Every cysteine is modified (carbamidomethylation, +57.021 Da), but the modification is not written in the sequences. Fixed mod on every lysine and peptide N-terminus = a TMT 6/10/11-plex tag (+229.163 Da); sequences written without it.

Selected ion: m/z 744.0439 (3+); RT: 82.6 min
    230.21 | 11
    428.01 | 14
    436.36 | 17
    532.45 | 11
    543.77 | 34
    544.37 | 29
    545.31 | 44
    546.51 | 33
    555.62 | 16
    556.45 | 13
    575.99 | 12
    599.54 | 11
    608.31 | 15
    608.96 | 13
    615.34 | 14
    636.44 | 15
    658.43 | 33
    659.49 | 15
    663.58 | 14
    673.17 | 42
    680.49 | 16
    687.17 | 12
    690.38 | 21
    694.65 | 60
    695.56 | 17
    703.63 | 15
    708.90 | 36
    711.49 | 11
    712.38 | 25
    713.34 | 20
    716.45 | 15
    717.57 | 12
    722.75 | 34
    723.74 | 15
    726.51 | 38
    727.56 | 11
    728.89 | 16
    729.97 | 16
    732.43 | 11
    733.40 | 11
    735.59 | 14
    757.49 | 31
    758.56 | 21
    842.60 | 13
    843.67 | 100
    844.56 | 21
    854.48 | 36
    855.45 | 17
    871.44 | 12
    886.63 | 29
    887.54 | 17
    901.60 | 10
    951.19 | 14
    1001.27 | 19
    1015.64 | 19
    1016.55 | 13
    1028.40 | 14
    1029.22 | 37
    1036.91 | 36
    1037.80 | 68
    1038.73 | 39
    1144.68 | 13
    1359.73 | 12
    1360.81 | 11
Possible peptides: {"TVDIVEEESGAPGEEQRR": "99%"}
Modified residues: only the fixed ones | Molecular formula: C89[13C]4H153N26[15N]O36 | Intensity explained: 37% | Bond coverage: 8 of 17 | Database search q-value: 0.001 | Residues whose order the peaks leave open: T1-D3, V5-E6, S9-A11, P12-E15, Q16-R17
Peak identities: y3++ 230.21, y7++ 436.36, y10++ 543.77, b3+ 545.31, y11++ 608.31, b4+ 658.43, b4+ iso1 659.49, y12++ 673.17, b11++ 680.49, b5+ or b13++ 757.49, y15++ 843.67, y7-NH3+ 854.48, y7-NH3+ iso1 855.45, y7+ 871.44, b6+ or b15++ 886.63, b7+ 1015.64, b7+ iso1 1016.55, b17++ 1028.40, b8+ 1144.68, b11+ 1359.73, b11+ iso1 1360.81

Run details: Source species: Mus musculus. Protein cleavage by trypsin. Recorded with CID fragmentation (instrument: Orbitrap Fusion Lumos). Low-resolution MS/MS; allow 0.5 m/z on fragment masses.